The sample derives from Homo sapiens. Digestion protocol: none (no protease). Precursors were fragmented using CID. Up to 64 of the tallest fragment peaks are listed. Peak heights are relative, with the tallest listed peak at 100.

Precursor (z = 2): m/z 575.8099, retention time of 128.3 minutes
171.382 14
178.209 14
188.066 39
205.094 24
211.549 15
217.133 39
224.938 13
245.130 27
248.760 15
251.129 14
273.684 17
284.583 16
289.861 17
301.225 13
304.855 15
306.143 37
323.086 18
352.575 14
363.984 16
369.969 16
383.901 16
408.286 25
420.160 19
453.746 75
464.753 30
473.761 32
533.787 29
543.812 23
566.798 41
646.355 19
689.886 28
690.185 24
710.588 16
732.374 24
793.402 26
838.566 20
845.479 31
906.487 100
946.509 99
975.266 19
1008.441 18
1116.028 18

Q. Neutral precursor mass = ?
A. 1149.605 Da, calculated as (m/z − 1.00728) × 2.

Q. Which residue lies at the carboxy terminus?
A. That is tryptophan (W).

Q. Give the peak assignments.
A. 906.487 is y7 | 946.509 is b8 | 453.746 is y7^2 | 566.798 is prec-18^2 | 217.133 is a2 | 306.143 is y2 | 473.761 is b8^2 | 845.479 is b7 | 464.753 is b8-18^2 | 245.130 is b2 | 793.402 is y6 | 205.094 is y1 | 732.374 is b6 | 646.355 is y5

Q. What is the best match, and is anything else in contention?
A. IMLM[+15.9949]ARLTW
Assignment confidence: near certain, 98%